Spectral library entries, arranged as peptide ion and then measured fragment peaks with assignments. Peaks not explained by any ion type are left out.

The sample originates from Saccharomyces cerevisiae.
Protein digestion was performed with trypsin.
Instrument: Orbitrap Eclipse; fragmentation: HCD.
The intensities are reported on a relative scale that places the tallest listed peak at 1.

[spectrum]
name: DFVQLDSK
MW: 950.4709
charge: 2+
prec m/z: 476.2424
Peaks
235.107|1.00 a2
689.382|0.58 y6
590.313|0.32 y5
263.101|0.30 b2
573.287|0.26 y5-NH3
234.144|0.22 y2
462.254|0.22 y4
572.304|0.13 y5-H2O
228.133|0.12 int. VQ
349.171|0.09 y3
357.177|0.06 int. QLD
Conf.: 0.99

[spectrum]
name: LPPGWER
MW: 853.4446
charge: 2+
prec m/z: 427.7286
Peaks
644.312|1.00 y5
371.186|0.37 y6++
183.148|0.19 a2
322.660|0.18 y5++
547.261|0.09 y4
211.143|0.09 b2
741.363|0.07 y6
175.118|0.06 y1
627.287|0.06 y5-NH3
159.091|0.02 immonium W
490.239|0.02 y3
Conf.: 0.99

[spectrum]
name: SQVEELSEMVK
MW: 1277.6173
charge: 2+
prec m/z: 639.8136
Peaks
216.097|1.00 b2
1063.529|0.97 y9
964.462|0.79 y8
835.418|0.31 y7
593.293|0.21 y5
706.377|0.20 y6
315.166|0.14 b3
201.123|0.11 int. LS
946.457|0.10 y8-H2O
377.220|0.09 y3
1174.561|0.09 y10-NH3
199.071|0.08 b2-NH3
506.263|0.07 y4
229.118|0.07 int. VE
246.181|0.07 y2
358.161|0.06 int. VEE
Conf.: 0.99